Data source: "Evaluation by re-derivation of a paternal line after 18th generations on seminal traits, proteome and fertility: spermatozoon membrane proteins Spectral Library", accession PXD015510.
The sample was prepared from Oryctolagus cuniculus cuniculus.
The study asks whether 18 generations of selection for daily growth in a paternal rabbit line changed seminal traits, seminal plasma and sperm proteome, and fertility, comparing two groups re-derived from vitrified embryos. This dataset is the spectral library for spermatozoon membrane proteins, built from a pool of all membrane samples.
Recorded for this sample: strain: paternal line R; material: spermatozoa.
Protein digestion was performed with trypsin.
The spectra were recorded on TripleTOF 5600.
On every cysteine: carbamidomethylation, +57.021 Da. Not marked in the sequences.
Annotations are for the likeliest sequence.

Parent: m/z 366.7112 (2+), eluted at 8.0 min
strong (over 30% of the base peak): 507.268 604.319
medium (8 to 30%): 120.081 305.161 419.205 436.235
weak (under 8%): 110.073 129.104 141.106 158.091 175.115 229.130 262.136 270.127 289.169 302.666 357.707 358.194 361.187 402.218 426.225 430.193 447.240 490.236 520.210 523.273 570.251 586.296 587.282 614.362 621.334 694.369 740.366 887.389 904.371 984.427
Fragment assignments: 436.24: y4, 507.27: y5 +A, 604.32: y6 +P, 302.67: y6 2+, 158.09: y1-NH3, 305.16: y2-NH3, 419.21: y4-NH3, 490.24: y5-NH3, 587.28: y6-NH3, 357.71: precursor-H2O 2+, 358.19: precursor-NH3 2+, 120.08: F immonium
Possible sequences:
- KPAGGFR - 0.95
Chemical formula: C33H53N11O8; Calculated mass: 731.4079 Da; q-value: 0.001; Stretches of unproven order: G4-R7